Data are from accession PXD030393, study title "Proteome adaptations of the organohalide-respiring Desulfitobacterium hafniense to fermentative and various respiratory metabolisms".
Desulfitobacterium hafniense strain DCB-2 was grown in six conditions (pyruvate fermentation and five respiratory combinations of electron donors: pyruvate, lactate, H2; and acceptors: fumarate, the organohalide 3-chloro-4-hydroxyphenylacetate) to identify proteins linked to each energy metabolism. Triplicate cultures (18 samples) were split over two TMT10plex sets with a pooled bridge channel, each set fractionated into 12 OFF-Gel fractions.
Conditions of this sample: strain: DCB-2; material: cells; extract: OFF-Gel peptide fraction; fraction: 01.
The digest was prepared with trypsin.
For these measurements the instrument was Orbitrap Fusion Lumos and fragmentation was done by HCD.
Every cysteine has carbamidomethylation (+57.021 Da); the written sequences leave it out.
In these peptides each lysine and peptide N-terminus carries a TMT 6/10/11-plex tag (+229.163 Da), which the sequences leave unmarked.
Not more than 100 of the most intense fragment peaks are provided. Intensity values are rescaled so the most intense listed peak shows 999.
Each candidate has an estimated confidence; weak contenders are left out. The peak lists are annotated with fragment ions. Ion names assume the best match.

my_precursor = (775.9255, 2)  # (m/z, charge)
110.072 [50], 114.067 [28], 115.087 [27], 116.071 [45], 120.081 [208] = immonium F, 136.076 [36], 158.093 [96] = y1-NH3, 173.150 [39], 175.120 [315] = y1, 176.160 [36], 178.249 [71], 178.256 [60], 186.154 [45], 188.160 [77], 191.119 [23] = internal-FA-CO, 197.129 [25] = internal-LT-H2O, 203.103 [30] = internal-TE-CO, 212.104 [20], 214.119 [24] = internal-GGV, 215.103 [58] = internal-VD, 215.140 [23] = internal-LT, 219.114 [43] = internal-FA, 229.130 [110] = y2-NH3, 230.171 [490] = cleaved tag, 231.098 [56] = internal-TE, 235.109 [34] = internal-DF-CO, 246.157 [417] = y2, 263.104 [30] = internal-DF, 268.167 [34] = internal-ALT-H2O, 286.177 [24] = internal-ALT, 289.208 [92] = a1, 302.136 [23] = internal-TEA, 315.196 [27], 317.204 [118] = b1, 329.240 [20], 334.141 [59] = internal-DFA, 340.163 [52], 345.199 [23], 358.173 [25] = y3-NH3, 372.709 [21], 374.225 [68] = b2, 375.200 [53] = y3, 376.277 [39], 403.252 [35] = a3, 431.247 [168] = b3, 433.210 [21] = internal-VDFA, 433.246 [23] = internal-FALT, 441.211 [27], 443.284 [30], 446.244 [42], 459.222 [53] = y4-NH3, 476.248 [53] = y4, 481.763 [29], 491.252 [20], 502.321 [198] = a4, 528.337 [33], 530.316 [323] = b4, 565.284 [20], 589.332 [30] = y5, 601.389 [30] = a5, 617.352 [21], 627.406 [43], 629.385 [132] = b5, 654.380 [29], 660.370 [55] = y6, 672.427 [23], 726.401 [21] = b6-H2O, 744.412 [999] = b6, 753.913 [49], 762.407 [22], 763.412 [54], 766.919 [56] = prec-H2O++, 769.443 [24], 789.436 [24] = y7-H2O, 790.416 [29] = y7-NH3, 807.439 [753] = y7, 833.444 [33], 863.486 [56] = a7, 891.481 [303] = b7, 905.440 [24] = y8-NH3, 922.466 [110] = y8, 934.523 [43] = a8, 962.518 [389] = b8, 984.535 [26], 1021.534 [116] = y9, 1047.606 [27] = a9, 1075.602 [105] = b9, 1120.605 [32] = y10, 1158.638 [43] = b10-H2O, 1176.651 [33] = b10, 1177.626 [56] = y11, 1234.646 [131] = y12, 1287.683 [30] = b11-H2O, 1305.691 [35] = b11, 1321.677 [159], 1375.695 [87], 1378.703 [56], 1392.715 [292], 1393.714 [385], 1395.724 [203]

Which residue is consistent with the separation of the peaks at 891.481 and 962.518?
Taking the difference yields 71.037, in agreement with alanine (A), residue mass 71.037.

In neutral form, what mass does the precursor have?
1549.836 Da, obtained as 2 × (m/z − 1.00728).

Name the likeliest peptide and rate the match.
SGGVVDFALTEAR
Estimated probability: 99%

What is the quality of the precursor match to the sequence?
Using the theoretical m/z of 775.9224, one obtains an error of +4.0 ppm.